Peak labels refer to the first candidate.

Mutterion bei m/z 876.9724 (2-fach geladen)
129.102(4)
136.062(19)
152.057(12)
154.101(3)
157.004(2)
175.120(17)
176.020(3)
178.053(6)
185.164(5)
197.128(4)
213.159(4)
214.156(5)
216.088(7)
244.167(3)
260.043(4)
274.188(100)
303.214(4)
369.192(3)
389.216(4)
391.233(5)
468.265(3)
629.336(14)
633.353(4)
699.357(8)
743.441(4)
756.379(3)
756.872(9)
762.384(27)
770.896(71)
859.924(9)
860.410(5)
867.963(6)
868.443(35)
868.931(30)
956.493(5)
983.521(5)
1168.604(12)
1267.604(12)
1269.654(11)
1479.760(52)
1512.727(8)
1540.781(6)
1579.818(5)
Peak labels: 175.120 (y1) | 274.188 (y2) | 389.216 (y3) | 629.336 (y11(2+)) | 1540.781 (y14) | 770.896 (y14(2+)) | 213.159 (b2) | 1479.760 (b14) | 756.379 (y6-NH3) | 956.493 (y8-NH3) | 762.384 (y14-NH3(2+)) | 185.164 (a2) | 867.963 (precursor-H2O(2+)) | 197.128 (int(VP))
Hits:
  LVPGEGNITVNNRDVR: 0.90
Mods: none
Elemental formula: C73H125N25O25
Monoisotopic mass: 1751.9278 Da
Intensity explained: 57%
Bond coverage: 5 of 15
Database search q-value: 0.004
From protein: Small ribosomal subunit protein uS9 (rpsI, P66645)
Taxon: Staphylococcus aureus
Probable co-eluting peptide: QIDGATGQNAMNHIKR (2+), giving 303.214 (y2) | 983.521 (y8) | 1168.604 (y10) | 1269.654 (y11) | 1512.727 (y14)

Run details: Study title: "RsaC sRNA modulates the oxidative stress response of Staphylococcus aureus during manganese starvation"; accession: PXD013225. Organism: Staphylococcus aureus. Cytoplasmic protein extracts from cells grown 6 h, trypsin digestion, label-free spectral count nanoLC-MS/MS (TripleTOF 5600 or Q Exactive), in triplicate. Experimental condition: material: cytoplasmic proteins; method: label-free nanoLC-MS/MS. The protein sample was treated with trypsin for digestion.